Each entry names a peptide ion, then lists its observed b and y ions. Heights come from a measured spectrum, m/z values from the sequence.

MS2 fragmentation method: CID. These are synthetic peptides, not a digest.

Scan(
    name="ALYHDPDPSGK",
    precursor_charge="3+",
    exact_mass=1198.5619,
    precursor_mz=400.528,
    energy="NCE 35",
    data=[(146.087,1,"y3^2"),(147.113,1,"y1"),(185.128,15,"b2"),(194.613,7,"y4^2"),(204.134,1,"y2"),(243.129,1,"b4^2"),(252.127,1,"y5^2"),(291.166,2,"y3"),(300.642,26,"b5^2"),(300.653,26,"y6^2"),(348.192,1,"b3"),(349.169,1,"b6^2"),(358.167,1,"y7^2"),(388.219,38,"y4"),(406.682,5,"b7^2"),(426.696,2,"y8^2"),(455.209,1,"b8^2"),(485.251,1,"b4"),(498.725,1,"b9^2"),(503.246,1,"y5"),(508.228,100,"y9^2"),(527.235,1,"b10^2"),(564.770,8,"y10^2"),(600.278,13,"b5"),(600.299,13,"y6"),(697.330,1,"b6"),(715.326,2,"y7"),(812.357,3,"b7")]
)

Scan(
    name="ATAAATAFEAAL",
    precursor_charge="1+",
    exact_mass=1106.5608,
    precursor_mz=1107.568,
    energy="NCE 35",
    data=[(386.203,1,"b5"),(403.219,1,"y4"),(487.251,2,"b6"),(550.287,1,"y5"),(558.288,4,"b7"),(621.324,1,"y6"),(705.357,6,"b8"),(722.372,4,"y7"),(793.409,3,"y8"),(834.399,21,"b9"),(864.446,2,"y9"),(905.436,56,"b10"),(935.483,1,"y10"),(976.473,100,"b11"),(1036.531,1,"y11")]
)

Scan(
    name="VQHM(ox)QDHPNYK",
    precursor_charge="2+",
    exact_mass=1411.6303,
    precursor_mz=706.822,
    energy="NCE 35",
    data=[(228.134,1,"b2"),(310.176,3,"y2"),(329.669,1,"y5^2"),(365.193,9,"b3"),(424.219,6,"y3"),(495.217,1,"b8^2"),(512.229,6,"b4"),(521.272,51,"y4"),(524.729,2,"y8^2"),(593.259,100,"y9^2"),(633.770,28,"b10^2"),(640.287,19,"b5"),(657.288,17,"y10^2"),(658.331,68,"y5"),(755.314,30,"b6"),(773.358,5,"y6"),(892.373,44,"b7"),(901.416,6,"y7"),(1048.452,10,"y8"),(1103.469,2,"b9"),(1185.511,8,"y9"),(1266.532,2,"b10")]
)

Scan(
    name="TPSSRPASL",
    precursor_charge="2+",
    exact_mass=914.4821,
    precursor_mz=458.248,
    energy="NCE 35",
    data=[(132.102,1,"y1"),(199.108,22,"b2"),(219.134,4,"y2"),(272.166,1,"y5^2"),(286.140,2,"b3"),(290.171,1,"y3"),(315.682,1,"y6^2"),(349.185,2,"b7^2"),(359.198,4,"y7^2"),(373.172,1,"b4"),(387.224,13,"y4"),(392.701,17,"b8^2"),(407.725,100,"y8^2"),(529.273,14,"b5"),(543.325,5,"y5"),(626.326,1,"b6"),(630.357,10,"y6"),(697.363,5,"b7"),(717.389,53,"y7"),(784.395,4,"b8"),(814.442,3,"y8")]
)

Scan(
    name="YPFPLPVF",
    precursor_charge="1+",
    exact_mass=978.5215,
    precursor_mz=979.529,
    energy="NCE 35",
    data=[(362.207,80,"y3"),(408.192,11,"b3"),(475.292,8,"y4"),(505.245,7,"b4"),(572.344,85,"y5"),(618.329,100,"b5"),(715.381,4,"b6"),(719.413,45,"y6"),(814.450,78,"b7"),(816.465,16,"y7")]
)

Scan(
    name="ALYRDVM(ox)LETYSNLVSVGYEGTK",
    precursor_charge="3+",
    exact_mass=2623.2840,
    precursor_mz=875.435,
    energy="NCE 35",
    data=[(248.160,1,"y2"),(299.148,1,"y5^2"),(305.182,3,"y3"),(310.164,1,"b5^2"),(348.192,1,"b3"),(377.193,1,"y7^2"),(433.215,2,"b7^2"),(434.225,6,"y4"),(470.243,1,"y9^2"),(504.293,3,"b4"),(554.279,3,"b9^2"),(583.806,2,"y11^2"),(597.288,19,"y5"),(619.320,4,"b5"),(627.322,3,"y12^2"),(654.309,59,"y6"),(686.334,4,"b11^2"),(708.854,4,"y13^2"),(718.388,6,"b6"),(729.850,9,"b12^2"),(753.378,18,"y7"),(759.378,2,"y14^2"),(786.872,14,"b13^2"),(823.899,9,"y15^2"),(840.410,62,"y8"),(843.414,100,"b14^2"),(865.424,10,"b7"),(880.441,1,"y16^2"),(892.948,9,"b15^2"),(936.464,12,"b16^2"),(939.478,38,"y9"),(978.508,7,"b8"),(985.998,11,"b17^2"),(1003.493,3,"y18^2"),(1014.509,21,"b18^2"),(1052.562,6,"y10"),(1096.041,7,"b19^2"),(1107.550,6,"b9"),(1139.057,3,"y20^2"),(1160.562,12,"b20^2"),(1166.605,5,"y11"),(1208.598,3,"b10"),(1220.589,2,"y21^2"),(1239.597,7,"b22^2"),(1253.637,4,"y12"),(1371.661,3,"b11"),(1416.701,1,"y13"),(1458.693,1,"b12"),(1517.748,1,"y14"),(1572.736,1,"b13"),(1685.820,1,"b14"),(1784.889,1,"b15")]
)

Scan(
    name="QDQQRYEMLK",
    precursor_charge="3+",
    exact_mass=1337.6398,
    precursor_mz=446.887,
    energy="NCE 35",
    data=[(147.113,14,"y1"),(196.122,1,"y3^2"),(244.093,9,"b2"),(260.197,6,"y2"),(328.659,2,"b5^2"),(342.175,5,"y5^2"),(372.151,7,"b3"),(391.237,23,"y3"),(410.191,9,"b6^2"),(420.226,100,"y6^2"),(474.712,2,"b7^2"),(484.255,64,"y7^2"),(500.210,3,"b4"),(520.280,71,"y4"),(540.232,12,"b8^2"),(548.284,37,"y8^2"),(596.774,3,"b9^2"),(605.798,16,"y9^2"),(656.311,2,"b5"),(683.343,16,"y5"),(948.417,1,"b7")]
)

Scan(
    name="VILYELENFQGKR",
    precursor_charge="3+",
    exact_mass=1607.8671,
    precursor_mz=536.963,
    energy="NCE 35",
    data=[(175.119,1,"y1"),(213.160,6,"b2"),(244.651,1,"y4^2"),(303.214,1,"y2"),(318.185,1,"y5^2"),(326.244,1,"b3"),(360.235,1,"y3"),(375.206,1,"y6^2"),(439.728,1,"y7^2"),(488.294,1,"y4"),(489.307,1,"b4"),(496.270,1,"y8^2"),(560.791,3,"y9^2"),(618.350,1,"b5"),(635.362,1,"y5"),(642.323,10,"y10^2"),(698.865,100,"y11^2"),(731.434,1,"b6"),(749.405,1,"y6"),(755.407,2,"y12^2"),(860.476,1,"b7"),(878.448,1,"y7"),(974.519,1,"b8"),(991.532,1,"y8"),(1120.575,1,"y9"),(1121.588,1,"b9")]
)

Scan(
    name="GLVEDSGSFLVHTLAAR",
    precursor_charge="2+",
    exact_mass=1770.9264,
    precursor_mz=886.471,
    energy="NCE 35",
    data=[(246.156,1,"y2"),(270.181,1,"b3"),(317.193,6,"y3"),(399.224,2,"b4"),(430.277,9,"y4"),(514.251,4,"b5"),(514.306,4,"y9^2"),(531.325,26,"y5"),(557.822,1,"y10^2"),(586.333,2,"y11^2"),(601.283,2,"b6"),(621.312,5,"b12^2"),(629.849,24,"y12^2"),(658.304,2,"b7"),(668.384,100,"y6"),(671.836,1,"b13^2"),(687.362,15,"y13^2"),(728.378,2,"b14^2"),(745.336,4,"b8"),(751.884,17,"y14^2"),(767.452,53,"y7"),(799.415,2,"b16^2"),(801.418,21,"y15^2"),(857.960,3,"y16^2"),(880.536,24,"y8"),(892.405,1,"b9"),(1005.489,9,"b10"),(1027.605,32,"y9"),(1104.557,12,"b11"),(1114.637,22,"y10"),(1171.658,34,"y11"),(1241.616,23,"b12"),(1258.690,31,"y12"),(1342.664,9,"b13"),(1373.717,20,"y13"),(1455.748,10,"b14"),(1502.760,13,"y14"),(1526.785,7,"b15"),(1597.822,8,"b16"),(1601.828,1,"y15")]
)

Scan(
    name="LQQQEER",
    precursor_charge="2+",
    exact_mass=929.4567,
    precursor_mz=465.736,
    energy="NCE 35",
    data=[(175.119,5,"y1"),(242.150,39,"b2"),(281.135,1,"y4^2"),(304.162,10,"y2"),(345.164,7,"y5^2"),(370.208,35,"b3"),(409.194,10,"y6^2"),(433.204,18,"y3"),(498.267,5,"b4"),(561.263,28,"y4"),(627.310,1,"b5"),(689.321,100,"y5")]
)

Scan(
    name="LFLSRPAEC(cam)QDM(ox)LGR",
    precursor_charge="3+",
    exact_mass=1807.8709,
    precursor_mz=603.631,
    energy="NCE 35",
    data=[(173.116,1,"y3^2"),(175.119,1,"y1"),(232.140,1,"y2"),(246.634,1,"y4^2"),(261.160,9,"b2"),(304.147,1,"y5^2"),(345.224,1,"y3"),(368.176,1,"y6^2"),(374.244,2,"b3"),(393.237,1,"b7^2"),(448.192,1,"y7^2"),(457.758,1,"b8^2"),(461.276,1,"b4"),(492.260,1,"y4"),(512.713,1,"y8^2"),(537.774,1,"b9^2"),(596.758,4,"y10^2"),(607.287,1,"y5"),(617.377,2,"b5"),(659.316,1,"b11^2"),(674.808,3,"y11^2"),(714.430,1,"b6"),(718.324,22,"y12^2"),(732.834,1,"b12^2"),(735.345,1,"y6"),(774.867,100,"y13^2"),(785.467,1,"b7"),(789.376,1,"b13^2"),(817.887,1,"b14^2"),(848.401,8,"y14^2"),(895.376,1,"y7"),(914.509,1,"b8"),(1074.540,1,"b9"),(1095.456,1,"y9"),(1192.509,1,"y10"),(1202.599,1,"b10"),(1317.626,1,"b11")]
)

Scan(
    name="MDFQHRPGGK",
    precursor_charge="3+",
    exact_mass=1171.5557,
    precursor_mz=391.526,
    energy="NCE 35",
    data=[(131.081,1,"y3^2"),(147.113,1,"y1"),(179.608,1,"y4^2"),(204.134,1,"y2"),(247.075,15,"b2"),(257.658,11,"y5^2"),(261.156,1,"y3"),(326.188,12,"y6^2"),(330.134,1,"b5^2"),(358.208,11,"y4"),(390.217,1,"y7^2"),(394.143,1,"b3"),(408.185,8,"b6^2"),(456.711,1,"b7^2"),(463.751,88,"y8^2"),(485.222,1,"b8^2"),(513.732,6,"b9^2"),(514.310,16,"y5"),(521.265,100,"y9^2"),(522.202,90,"b4"),(651.369,4,"y6"),(659.261,1,"b5"),(779.427,1,"y7"),(815.362,1,"b6")]
)